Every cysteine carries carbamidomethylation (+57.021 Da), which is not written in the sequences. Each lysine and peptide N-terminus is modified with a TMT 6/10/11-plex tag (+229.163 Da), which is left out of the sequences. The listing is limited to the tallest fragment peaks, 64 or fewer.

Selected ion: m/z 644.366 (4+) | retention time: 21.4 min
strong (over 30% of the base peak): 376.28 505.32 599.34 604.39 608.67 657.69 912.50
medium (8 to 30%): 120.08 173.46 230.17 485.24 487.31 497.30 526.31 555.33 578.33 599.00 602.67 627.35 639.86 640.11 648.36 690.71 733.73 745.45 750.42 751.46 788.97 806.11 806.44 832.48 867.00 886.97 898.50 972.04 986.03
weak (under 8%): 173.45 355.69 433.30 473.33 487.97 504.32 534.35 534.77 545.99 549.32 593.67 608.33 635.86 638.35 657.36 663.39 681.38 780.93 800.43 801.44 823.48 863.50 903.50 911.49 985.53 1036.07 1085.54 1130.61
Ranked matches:
  TKKEWESSCFVEK [near certain]
Modified residues: only the fixed ones; Formula: C105[13C]16H192N22[15N]4O32S; Calculated monoisotopic mass: 2573.4335 Da; Matched intensity: 58%; Organism: Homo sapiens; Neutral mass: 2573.435 Da; Residues whose order the peaks leave open: T1-E6
Fragment matches: 376.28 [y1], 505.32 [y2], 604.39 [y3], 751.46 [y4], 911.49 [y5], 1085.54 [y7], 745.45 [b6++], 497.30 [b6+++], 788.97 [b7++], 526.31 [b7+++], 832.48 [b8++], 555.33 [b8+++], 912.50 [b9++], 608.67 [b9+++], 986.03 [b10++], 657.69 [b10+++], 690.71 [b11+++], 733.73 [b12+++], 487.31 [y2-H2O], 823.48 [b8-H2O++], 903.50 [b9-H2O++], 639.86 [parent-H2O++++], 640.11 [parent-NH3++++], 120.08 [Imm-F], 230.17 [whole tag]

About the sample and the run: The sample derives from Homo sapiens. Conditions of this sample: material: sperm from semen; clinical group: normal. Enzyme: trypsin. Instrument: Orbitrap Fusion; fragmentation: HCD.